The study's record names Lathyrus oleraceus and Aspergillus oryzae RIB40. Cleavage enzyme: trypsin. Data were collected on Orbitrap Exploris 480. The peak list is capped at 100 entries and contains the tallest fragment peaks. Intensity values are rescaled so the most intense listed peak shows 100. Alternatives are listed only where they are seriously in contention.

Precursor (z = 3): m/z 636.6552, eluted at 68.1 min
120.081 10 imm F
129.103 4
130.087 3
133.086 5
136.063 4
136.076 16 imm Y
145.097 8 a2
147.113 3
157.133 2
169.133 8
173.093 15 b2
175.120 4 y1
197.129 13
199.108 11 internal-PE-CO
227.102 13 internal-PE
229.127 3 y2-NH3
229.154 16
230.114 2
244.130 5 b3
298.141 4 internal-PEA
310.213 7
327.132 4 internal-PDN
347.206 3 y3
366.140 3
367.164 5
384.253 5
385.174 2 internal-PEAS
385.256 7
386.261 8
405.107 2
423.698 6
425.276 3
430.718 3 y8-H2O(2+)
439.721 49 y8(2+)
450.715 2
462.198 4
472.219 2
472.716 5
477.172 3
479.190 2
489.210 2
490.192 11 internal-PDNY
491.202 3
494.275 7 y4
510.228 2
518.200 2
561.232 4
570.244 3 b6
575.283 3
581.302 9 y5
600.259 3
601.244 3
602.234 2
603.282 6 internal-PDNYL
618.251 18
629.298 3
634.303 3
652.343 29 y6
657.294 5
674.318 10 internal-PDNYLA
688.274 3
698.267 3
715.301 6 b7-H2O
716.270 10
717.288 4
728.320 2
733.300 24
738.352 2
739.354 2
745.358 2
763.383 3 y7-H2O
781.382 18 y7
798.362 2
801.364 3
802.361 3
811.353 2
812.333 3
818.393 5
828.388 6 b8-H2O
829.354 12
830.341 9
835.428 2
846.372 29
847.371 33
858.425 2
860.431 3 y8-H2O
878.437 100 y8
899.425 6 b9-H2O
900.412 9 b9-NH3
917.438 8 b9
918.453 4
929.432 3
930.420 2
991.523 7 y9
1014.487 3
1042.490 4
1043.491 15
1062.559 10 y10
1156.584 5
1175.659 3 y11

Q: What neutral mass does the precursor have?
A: The m/z less the proton mass (1.00728), all multiplied by 3, is 1906.944 Da.

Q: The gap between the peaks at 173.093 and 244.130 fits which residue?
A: Here the gap is 71.037, a match for alanine (A) with its residue mass of 71.037.

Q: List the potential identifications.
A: TAAPDNYLALPEASFTAR, secure, 99%

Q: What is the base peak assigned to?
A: You are looking at y8 at m/z 878.437, which corresponds to the last 8 residues (PEASFTAR), charge 1+.

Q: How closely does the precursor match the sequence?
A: We calculate m/z 636.6548, so the error is +0.7 ppm.